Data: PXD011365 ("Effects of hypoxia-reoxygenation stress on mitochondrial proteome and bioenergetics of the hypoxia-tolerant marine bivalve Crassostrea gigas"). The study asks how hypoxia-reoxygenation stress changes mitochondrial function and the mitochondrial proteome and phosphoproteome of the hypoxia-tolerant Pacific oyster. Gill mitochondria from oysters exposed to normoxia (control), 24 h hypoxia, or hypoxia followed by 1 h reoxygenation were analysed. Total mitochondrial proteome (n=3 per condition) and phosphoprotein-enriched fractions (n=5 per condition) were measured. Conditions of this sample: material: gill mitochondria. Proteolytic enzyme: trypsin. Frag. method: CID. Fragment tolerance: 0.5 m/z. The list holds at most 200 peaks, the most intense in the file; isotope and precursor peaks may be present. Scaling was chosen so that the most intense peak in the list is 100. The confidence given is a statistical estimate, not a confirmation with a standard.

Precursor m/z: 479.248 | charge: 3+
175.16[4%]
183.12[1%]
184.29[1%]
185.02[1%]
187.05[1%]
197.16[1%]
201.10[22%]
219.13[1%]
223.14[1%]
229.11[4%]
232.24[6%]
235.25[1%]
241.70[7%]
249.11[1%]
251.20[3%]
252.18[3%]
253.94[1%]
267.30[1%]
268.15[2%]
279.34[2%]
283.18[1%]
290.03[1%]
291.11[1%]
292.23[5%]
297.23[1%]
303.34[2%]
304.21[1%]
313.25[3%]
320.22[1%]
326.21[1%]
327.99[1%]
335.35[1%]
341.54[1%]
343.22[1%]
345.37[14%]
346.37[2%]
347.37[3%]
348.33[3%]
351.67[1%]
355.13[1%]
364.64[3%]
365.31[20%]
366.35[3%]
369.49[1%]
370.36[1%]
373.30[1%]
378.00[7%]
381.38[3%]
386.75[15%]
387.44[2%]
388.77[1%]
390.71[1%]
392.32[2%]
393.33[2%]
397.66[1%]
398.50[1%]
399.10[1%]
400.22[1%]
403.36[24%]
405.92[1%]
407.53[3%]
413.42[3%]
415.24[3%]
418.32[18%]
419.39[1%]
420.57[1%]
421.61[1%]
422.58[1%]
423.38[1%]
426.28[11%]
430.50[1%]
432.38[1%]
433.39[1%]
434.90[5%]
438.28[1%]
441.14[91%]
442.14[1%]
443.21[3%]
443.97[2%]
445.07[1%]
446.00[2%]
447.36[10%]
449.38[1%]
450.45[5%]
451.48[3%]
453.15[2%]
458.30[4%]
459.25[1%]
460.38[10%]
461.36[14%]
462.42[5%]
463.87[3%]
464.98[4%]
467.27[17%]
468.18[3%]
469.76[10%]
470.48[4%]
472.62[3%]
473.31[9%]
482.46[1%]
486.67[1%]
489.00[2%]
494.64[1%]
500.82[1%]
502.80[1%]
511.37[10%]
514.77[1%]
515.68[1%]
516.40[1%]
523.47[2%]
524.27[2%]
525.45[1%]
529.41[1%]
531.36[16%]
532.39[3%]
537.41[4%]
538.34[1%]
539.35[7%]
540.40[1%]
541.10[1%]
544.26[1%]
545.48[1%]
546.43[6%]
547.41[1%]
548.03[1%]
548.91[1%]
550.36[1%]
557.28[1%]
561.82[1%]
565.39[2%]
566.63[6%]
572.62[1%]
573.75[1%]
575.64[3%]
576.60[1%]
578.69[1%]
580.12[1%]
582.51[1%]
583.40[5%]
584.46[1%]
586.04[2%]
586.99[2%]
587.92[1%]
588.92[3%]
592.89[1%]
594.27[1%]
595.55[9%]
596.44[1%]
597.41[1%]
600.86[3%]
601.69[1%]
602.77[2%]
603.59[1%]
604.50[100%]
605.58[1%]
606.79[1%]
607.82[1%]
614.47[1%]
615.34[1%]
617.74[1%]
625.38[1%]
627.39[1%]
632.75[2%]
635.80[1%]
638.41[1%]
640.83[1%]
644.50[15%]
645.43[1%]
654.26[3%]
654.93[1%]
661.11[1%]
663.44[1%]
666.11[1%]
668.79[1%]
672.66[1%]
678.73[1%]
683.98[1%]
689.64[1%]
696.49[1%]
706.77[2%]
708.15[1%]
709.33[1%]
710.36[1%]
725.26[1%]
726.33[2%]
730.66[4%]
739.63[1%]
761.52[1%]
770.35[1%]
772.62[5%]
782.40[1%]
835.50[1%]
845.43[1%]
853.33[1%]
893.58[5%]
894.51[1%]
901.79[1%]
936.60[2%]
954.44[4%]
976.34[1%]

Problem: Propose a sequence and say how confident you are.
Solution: DLGEKYFTHLGR
ID confidence: 99%

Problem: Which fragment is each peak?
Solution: y1 at 175.16, a2 at 201.10, b2 at 229.11, y2 at 232.24, y3 at 345.37, y10^3 at 403.36, b4 at 415.24, b7-H2O^2 at 418.32, y11^3 at 441.14, y7^2 at 447.36, prec-H2O^3 at 473.31, y8^2 at 511.37, b9^2 at 546.43, y5 at 583.40, y5 iso1 at 584.46, y10-H2O^2 at 595.55, y10^2 at 604.50, y7 at 893.58, y7 iso1 at 894.51, b8 at 954.44

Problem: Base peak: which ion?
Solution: You are looking at y10^2 at m/z 604.50, which corresponds to the last 10 residues (GEKYFTHLGR), charge 2+.

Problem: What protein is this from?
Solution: Mitochondrial-processing peptidase subunit beta (A0A8W8LKQ2), residues 239 to 250; number of other genes with the same peptide: 7.

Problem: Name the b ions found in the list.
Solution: b2, b4, b8 and b9.